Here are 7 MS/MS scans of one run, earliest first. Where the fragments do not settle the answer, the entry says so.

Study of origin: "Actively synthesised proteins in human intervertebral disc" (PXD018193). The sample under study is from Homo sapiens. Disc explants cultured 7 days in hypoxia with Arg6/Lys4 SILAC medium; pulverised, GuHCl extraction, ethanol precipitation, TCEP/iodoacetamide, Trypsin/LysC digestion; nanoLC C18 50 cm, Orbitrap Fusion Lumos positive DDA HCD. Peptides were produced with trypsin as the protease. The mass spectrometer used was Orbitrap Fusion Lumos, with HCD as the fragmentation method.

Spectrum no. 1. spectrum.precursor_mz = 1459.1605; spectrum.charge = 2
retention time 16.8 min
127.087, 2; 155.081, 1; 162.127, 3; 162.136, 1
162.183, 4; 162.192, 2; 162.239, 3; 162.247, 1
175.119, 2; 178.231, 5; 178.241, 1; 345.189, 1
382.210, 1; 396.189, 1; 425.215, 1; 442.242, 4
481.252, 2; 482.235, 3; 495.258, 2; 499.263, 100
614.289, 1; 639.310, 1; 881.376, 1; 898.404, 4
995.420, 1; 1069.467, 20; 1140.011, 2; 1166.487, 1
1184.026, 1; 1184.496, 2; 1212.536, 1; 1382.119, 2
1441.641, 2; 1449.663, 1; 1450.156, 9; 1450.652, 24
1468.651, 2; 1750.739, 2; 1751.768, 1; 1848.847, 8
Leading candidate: GPP[+15.9949]GAVGSP[+15.9949]GVNGAP[+15.9949]GEAGRDGNP[+15.9949]GNDGPP[+15.9949]GR
P(correct): 0.40
Peaks accounted for: 127.087 (a2), 155.081 (b2), 175.119 (y1), 345.189 (y3), 396.189 (b5), 425.215 (y4-NH3), 442.242 (y4), 482.235 (y5-NH3), 495.258 (b6), 499.263 (y5), 614.289 (y6), 639.310 (b8), 881.376 (y9-NH3), 898.404 (y9), 995.420 (y10-NH3), 1069.467 (y11), 1140.011 (y24 2+), 1166.487 (y12-H2O), 1184.496 (y12), 1382.119 (y30 2+), 1449.663 (b17), 1450.156 (precursor-H2O 2+), 1450.652 (precursor-NH3 2+), 1468.651 (y15), 1750.739 (y18-NH3), 1848.847 (b21)

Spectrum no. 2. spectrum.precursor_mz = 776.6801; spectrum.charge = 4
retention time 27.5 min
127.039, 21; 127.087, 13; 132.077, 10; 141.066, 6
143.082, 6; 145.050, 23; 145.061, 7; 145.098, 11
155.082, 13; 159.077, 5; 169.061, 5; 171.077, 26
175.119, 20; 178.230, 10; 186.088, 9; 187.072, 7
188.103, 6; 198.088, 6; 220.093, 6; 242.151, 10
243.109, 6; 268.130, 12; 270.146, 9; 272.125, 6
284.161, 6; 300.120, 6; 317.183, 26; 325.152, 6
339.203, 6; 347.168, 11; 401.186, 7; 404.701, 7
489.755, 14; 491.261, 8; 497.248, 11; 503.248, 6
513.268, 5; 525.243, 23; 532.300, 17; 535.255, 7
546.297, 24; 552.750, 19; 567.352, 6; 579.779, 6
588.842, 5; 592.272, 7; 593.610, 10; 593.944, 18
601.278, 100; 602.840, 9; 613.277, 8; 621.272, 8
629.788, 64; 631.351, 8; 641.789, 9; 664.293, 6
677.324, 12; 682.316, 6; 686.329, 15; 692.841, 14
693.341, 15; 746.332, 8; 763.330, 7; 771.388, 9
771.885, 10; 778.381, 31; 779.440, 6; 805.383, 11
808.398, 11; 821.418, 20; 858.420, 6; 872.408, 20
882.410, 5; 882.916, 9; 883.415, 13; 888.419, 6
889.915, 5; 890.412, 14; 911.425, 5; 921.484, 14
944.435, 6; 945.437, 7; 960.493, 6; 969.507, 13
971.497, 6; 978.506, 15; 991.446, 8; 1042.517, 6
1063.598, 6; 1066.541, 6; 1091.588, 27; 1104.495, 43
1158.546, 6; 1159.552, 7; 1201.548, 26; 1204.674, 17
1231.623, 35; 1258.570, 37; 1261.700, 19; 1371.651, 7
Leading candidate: unassigned

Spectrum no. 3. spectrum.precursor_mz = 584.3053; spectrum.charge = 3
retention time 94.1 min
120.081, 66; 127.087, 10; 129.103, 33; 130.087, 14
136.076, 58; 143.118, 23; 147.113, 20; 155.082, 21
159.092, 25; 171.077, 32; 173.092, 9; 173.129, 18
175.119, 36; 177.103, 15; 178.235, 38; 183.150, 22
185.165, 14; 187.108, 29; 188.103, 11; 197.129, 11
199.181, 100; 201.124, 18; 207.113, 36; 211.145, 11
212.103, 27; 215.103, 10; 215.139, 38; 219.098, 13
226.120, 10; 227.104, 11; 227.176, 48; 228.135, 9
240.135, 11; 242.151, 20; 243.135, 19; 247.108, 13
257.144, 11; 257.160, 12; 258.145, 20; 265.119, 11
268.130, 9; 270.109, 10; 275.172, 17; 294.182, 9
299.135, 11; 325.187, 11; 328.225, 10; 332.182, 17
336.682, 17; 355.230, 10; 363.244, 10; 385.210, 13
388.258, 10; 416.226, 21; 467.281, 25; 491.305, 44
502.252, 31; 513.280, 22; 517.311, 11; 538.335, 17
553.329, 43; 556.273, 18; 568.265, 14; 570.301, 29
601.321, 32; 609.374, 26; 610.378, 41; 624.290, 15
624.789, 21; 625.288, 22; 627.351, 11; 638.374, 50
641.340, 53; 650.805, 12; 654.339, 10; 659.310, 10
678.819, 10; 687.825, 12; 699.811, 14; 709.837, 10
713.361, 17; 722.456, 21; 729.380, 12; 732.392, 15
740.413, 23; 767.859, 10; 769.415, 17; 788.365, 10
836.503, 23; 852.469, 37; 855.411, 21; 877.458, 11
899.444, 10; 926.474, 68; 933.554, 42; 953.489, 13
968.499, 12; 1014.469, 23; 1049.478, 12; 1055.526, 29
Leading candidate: R[+6.0201]SIQFVDWC[+57.0215]PTGFK[+4.0251]
P(correct): 0.85
Peaks accounted for: 120.081 (F immonium), 159.092 (W immonium), 355.230 (y3), 363.244 (b3), 491.305 (b4), 553.329 (y5), 610.378 (a5), 638.374 (b5), 713.361 (y6), 852.469 (b7), 899.444 (y7), 1014.469 (y8)

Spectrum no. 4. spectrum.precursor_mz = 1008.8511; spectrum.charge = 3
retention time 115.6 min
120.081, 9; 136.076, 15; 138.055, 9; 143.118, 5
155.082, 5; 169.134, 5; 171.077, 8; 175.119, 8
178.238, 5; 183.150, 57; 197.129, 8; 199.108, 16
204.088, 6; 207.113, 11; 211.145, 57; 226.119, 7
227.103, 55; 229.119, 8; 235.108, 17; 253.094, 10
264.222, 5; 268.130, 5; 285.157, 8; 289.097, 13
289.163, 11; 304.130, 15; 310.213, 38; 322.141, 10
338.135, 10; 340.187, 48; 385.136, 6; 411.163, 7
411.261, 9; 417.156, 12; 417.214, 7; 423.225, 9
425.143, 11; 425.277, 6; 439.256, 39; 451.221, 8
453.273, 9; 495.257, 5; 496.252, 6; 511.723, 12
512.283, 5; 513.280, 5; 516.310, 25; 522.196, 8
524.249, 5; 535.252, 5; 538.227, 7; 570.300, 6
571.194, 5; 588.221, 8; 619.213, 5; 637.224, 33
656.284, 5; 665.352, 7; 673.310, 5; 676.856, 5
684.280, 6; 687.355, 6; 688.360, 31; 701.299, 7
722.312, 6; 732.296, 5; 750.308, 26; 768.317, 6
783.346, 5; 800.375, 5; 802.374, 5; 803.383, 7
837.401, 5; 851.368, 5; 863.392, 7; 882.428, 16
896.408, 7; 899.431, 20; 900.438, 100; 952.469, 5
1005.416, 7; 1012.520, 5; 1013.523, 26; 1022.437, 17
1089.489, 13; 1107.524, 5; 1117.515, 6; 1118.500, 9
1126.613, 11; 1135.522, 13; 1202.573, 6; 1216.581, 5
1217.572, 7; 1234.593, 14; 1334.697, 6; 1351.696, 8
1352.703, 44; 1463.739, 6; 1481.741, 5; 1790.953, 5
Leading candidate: YASIC[+57.0215]QQNGIVPIVEPEILPDGDHDLK[+4.0251]
P(correct): 0.99
Peaks accounted for: 136.076 (Y immonium), 207.113 (a2), 235.108 (b2), 264.222 (y2), 285.157 (internal-NGI), 304.130 (b3-H2O), 310.213 (internal-IVP), 322.141 (b3), 340.187 (internal-PEI), 385.136 (internal-PDGD), 417.156 (internal-C[+57.0215]QQ), 417.214 (b4-H2O), 425.143 (internal-DGDH), 439.256 (internal-PIVE), 453.273 (internal-PEIL), 516.310 (y4), 522.196 (internal-PDGDH), 637.224 (internal-PDGDHD), 665.352 (internal-PIVEPE), 676.856 (y12 2+), 688.360 (y6), 803.383 (y7), 851.368 (b7), 882.428 (y8-H2O), 900.438 (y8), 1005.416 (b9-NH3), 1013.523 (y9), 1022.437 (b9), 1107.524 (a10), 1117.515 (b10-H2O), 1118.500 (b10-NH3), 1126.613 (y10), 1135.522 (b10), 1216.581 (b11-H2O), 1217.572 (b11-NH3), 1234.593 (b11), 1334.697 (y12-H2O), 1352.703 (y12), 1463.739 (y13-H2O), 1481.741 (y13), 1790.953 (y16)

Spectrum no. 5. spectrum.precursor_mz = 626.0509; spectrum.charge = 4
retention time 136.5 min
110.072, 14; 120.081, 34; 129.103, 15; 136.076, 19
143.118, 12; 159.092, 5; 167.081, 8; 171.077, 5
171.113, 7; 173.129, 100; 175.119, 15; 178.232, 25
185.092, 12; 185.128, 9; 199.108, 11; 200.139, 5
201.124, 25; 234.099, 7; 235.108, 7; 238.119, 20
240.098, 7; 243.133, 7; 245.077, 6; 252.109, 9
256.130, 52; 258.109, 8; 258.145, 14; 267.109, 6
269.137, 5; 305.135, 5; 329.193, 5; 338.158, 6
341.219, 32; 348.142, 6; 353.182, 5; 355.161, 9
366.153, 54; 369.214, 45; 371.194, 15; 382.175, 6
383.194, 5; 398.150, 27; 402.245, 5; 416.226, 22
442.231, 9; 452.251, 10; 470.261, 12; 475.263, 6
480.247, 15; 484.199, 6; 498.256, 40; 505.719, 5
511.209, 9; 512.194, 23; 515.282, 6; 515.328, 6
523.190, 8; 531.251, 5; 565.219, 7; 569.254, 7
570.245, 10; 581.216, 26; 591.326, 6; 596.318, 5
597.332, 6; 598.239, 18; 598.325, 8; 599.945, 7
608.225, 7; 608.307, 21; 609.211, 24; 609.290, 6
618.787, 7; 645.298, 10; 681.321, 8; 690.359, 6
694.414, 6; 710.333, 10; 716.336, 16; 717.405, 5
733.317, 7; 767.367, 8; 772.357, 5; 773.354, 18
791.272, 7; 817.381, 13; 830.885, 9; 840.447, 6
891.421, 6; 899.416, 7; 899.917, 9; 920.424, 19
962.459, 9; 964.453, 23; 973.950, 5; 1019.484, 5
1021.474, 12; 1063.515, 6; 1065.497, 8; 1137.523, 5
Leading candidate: SLGISPFHEFAEVVFTANDSGPR with an aluminium ion in place of three protons (+23.958 Da) (unlocalised)
P(correct): 0.75
Peaks accounted for: 110.072 (H immonium), 120.081 (F immonium), 173.129 (a2), 175.119 (y1), 201.124 (b2), 258.145 (b3), 329.193 (y3), 416.226 (y4), 531.251 (y5), 645.298 (y6), 716.336 (y7), 817.381 (y8), 964.453 (y9), 1063.515 (y10)

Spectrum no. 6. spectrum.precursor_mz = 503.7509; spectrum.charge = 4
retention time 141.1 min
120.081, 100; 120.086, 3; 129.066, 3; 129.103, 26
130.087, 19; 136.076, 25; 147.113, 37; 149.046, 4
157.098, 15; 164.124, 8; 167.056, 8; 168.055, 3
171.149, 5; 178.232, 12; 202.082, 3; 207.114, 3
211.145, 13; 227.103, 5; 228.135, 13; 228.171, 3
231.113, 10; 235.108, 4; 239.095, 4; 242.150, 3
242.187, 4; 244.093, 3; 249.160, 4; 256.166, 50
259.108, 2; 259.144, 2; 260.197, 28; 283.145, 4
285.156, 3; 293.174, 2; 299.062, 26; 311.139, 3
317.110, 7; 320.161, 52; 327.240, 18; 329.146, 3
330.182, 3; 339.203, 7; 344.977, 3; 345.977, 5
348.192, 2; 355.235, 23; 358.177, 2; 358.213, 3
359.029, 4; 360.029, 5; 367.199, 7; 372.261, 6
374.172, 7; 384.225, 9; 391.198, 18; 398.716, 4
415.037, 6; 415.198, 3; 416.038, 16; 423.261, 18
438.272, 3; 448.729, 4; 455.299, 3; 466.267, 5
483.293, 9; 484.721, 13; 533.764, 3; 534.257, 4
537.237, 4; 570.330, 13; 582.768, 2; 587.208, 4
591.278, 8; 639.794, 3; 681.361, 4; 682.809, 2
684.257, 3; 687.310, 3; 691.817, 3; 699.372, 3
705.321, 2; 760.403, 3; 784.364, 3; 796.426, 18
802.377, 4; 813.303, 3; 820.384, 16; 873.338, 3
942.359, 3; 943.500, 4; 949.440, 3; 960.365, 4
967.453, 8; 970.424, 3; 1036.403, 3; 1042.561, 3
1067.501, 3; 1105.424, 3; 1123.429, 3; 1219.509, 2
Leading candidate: VGVVQFSNDVFPEFYLK plus an aluminium ion in place of three protons (+23.958 Da), site not determined
P(correct): 0.90
Peaks accounted for: 120.081 (F immonium), 129.103 (a2), 130.087 (y1-NH3), 136.076 (Y immonium), 147.113 (y1), 157.098 (b2), 202.082 (internal-SN), 207.114 (internal-FS-CO), 227.103 (internal-PE), 228.135 (internal-VQ), 228.171 (a3), 235.108 (internal-FS), 242.187 (y2-H2O), 256.166 (b3), 260.197 (y2), 283.145 (internal-FY-CO), 311.139 (internal-FY), 327.240 (a4), 355.235 (b4), 374.172 (internal-FPE), 384.225 (internal-GVVQ), 398.716 (y6 2+), 423.261 (y3), 455.299 (a5), 466.267 (b5-NH3), 483.293 (b5), 537.237 (internal-PEFY), 570.330 (y4), 582.768 (y9-NH3 2+), 591.278 (y9 2+), 681.361 (y5-H2O), 682.809 (y11-H2O 2+), 691.817 (y11 2+), 699.372 (y5), 796.426 (y6), 943.500 (y7), 970.424 (b9), 1042.561 (y8)

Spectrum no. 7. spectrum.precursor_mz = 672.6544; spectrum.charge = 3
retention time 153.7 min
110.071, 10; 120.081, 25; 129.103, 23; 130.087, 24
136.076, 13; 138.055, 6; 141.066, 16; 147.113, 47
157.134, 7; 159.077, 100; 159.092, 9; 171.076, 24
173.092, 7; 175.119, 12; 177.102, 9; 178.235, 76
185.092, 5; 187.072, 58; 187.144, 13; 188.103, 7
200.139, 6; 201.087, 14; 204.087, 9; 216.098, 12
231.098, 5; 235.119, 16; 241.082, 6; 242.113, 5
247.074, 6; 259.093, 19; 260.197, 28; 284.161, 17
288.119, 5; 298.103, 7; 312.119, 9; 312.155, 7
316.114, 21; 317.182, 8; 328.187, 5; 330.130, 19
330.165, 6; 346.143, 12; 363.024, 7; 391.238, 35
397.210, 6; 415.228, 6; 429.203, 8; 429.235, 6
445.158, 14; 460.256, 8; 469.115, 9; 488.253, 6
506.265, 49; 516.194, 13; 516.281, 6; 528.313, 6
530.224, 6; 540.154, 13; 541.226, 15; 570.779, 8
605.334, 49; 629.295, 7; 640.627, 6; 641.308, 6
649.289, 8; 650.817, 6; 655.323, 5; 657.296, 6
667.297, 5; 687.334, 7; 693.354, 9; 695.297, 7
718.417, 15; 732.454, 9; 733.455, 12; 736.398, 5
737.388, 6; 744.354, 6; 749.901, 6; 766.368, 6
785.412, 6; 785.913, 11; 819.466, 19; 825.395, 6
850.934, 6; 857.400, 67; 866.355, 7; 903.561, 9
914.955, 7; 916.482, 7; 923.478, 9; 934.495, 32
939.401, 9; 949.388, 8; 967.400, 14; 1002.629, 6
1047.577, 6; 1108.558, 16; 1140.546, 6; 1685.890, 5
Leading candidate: DAEEAISQTIDTIVDMIK, carrying an aluminium ion in place of three protons (+23.958 Da) at an undetermined site
P(correct): 0.90
Peaks accounted for: 129.103 (y1-H2O), 130.087 (y1-NH3), 147.113 (y1), 159.077 (a2), 187.072 (b2), 260.197 (y2), 288.119 (a3), 298.103 (b3-H2O), 312.155 (internal-TID-H2O), 316.114 (b3), 328.187 (internal-IVD), 330.165 (internal-TID), 346.143 (internal-VDM), 391.238 (y3), 429.235 (internal-DTIV), 469.115 (b4), 488.253 (y4-H2O), 506.265 (y4), 540.154 (b5), 605.334 (y5), 718.417 (y6), 819.466 (y7), 916.482 (y8-H2O), 934.495 (y8), 1047.577 (y9)